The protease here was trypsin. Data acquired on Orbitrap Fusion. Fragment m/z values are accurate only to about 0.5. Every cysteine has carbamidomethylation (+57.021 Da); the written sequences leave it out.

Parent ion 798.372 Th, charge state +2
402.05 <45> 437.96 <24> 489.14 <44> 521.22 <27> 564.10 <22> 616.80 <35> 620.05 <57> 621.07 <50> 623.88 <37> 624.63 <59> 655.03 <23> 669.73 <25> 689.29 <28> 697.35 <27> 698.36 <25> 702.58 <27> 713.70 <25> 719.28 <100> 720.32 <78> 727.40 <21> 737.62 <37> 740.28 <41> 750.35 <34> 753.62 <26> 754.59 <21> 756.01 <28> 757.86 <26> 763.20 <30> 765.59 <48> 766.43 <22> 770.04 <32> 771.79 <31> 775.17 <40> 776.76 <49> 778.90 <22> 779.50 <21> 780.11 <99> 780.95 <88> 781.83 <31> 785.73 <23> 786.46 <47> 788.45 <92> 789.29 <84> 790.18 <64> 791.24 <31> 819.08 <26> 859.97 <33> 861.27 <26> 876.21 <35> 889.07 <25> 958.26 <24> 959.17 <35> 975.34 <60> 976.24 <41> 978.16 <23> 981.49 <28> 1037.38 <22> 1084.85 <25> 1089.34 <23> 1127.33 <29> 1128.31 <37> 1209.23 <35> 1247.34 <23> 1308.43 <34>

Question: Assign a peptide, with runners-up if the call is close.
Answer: EEQSFNAAVMSPTGK 0.99

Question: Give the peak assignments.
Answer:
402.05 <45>[y_4] 437.96 <24>[unknown] 489.14 <44>[y_5] 521.22 <27>[unknown] 564.10 <22>[unknown] 616.80 <35>[unknown] 620.05 <57>[y_6] 621.07 <50>[unknown] 623.88 <37>[unknown] 624.63 <59>[unknown] 655.03 <23>[unknown] 669.73 <25>[unknown] 689.29 <28>[unknown] 697.35 <27>[unknown] 698.36 <25>[unknown] 702.58 <27>[unknown] 713.70 <25>[unknown] 719.28 <100>[y_7] 720.32 <78>[unknown] 727.40 <21>[unknown] 737.62 <37>[unknown] 740.28 <41>[unknown] 750.35 <34>[unknown] 753.62 <26>[unknown] 754.59 <21>[unknown] 756.01 <28>[unknown] 757.86 <26>[unknown] 763.20 <30>[unknown] 765.59 <48>[unknown] 766.43 <22>[unknown] 770.04 <32>[unknown] 771.79 <31>[unknown] 775.17 <40>[unknown] 776.76 <49>[unknown] 778.90 <22>[unknown] 779.50 <21>[unknown] 780.11 <99>[unknown] 780.95 <88>[unknown] 781.83 <31>[unknown] 785.73 <23>[unknown] 786.46 <47>[unknown] 788.45 <92>[unknown] 789.29 <84>[unknown] 790.18 <64>[unknown] 791.24 <31>[unknown] 819.08 <26>[unknown] 859.97 <33>[unknown] 861.27 <26>[y_9] 876.21 <35>[unknown] 889.07 <25>[unknown] 958.26 <24>[b_9-H2O or y_10-NH3] 959.17 <35>[unknown] 975.34 <60>[y_10] 976.24 <41>[unknown] 978.16 <23>[unknown] 981.49 <28>[unknown] 1037.38 <22>[unknown] 1084.85 <25>[unknown] 1089.34 <23>[b_10-H2O] 1127.33 <29>[unknown] 1128.31 <37>[unknown] 1209.23 <35>[y_12] 1247.34 <23>[unknown] 1308.43 <34>[unknown]

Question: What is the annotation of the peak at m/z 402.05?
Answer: m/z 402.05 is identified as y_4, representing the last 4 residues (PTGK), charge 1+.

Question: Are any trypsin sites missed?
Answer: None were missed.

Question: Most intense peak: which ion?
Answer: At m/z 719.28 the ion is y_7, which denotes the last 7 residues (VMSPTGK), charge 1+.

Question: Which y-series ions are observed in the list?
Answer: y4, y5, y6, y7, y9, y10 and y12.